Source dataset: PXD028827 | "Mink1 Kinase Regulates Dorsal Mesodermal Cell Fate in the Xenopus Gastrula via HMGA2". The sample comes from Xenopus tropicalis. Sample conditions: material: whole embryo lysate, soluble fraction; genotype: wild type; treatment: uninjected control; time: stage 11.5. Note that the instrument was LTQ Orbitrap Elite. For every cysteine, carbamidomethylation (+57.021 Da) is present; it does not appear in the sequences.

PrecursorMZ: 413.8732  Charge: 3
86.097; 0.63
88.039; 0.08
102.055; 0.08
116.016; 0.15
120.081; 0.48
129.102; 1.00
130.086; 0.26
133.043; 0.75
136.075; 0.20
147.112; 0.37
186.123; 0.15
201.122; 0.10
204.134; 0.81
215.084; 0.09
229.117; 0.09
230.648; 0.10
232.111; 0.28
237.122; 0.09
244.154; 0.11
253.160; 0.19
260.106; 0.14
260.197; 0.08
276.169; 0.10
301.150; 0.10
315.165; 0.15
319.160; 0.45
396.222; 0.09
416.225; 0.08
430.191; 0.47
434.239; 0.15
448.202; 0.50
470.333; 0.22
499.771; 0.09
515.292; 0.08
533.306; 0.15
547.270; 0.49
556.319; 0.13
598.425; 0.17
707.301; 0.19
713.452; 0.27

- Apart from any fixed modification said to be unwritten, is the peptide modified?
  Yes. Modification entry: deamidation on N9.

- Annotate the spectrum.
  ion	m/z
y1	147.11
y2	204.13
y3	319.16
y4	448.20
y5	547.27
y6	707.30
b2	276.17
b4	434.24
b5	533.31
y1-H2O	129.10
y1-NH3	130.09
y2-H2O	186.12
y3-H2O	301.15
y4-H2O	430.19
b4-H2O	416.23
b5-H2O	515.29
int TV	201.12
int VE	229.12
int VC-CO	232.11
int VC	260.11
immonium E	102.06
immonium F	120.08
immonium C(cam)	133.04

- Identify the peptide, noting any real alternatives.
  1. FKGTVCVEN(deam)GK: 99%

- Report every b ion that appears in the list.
  b2, b4 and b5.

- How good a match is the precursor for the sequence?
  The deviation from the calculated m/z of 413.8728 is +1.0 ppm.

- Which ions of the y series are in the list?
  y1, y2, y3, y4, y5 and y6.